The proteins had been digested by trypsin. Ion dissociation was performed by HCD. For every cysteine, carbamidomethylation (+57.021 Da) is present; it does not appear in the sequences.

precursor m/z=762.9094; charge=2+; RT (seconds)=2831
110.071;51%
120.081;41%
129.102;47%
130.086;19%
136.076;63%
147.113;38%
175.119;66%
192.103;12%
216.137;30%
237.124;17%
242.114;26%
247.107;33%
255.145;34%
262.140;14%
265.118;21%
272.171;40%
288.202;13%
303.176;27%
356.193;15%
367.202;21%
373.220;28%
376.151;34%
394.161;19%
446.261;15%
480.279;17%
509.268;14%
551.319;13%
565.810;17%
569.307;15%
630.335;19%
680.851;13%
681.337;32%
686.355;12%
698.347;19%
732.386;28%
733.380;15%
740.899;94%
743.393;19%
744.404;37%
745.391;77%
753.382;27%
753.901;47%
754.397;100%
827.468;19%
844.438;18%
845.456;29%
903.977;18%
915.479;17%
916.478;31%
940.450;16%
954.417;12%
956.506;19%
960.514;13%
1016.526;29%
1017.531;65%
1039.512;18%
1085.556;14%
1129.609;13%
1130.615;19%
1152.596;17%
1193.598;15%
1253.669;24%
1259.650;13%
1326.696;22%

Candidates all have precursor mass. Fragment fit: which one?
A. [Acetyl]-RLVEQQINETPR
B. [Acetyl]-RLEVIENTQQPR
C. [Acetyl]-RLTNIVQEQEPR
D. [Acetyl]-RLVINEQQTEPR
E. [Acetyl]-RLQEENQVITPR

Answer: E, [Acetyl]-RLQEENQVITPR. Compare the matched b and y ions: 6 for A, 5 for B, 4 for C, 4 for D and 13 for E.

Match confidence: 85%
Matched peaks: 175.119 = y1+; 255.145 = y2-NH3+; 272.171 = y2+; 356.193 = y3-NH3+; 373.220 = y3+; 569.307 = b4+; 698.347 = b5+; 753.901 = prec-H2O++; 754.397 = prec-NH3++; 827.468 = y7+; 940.450 = b7+; 956.506 = y8+; 1039.512 = b8+; 1085.556 = y9+; 1152.596 = b9+; 1253.669 = b10+; 1326.696 = y11+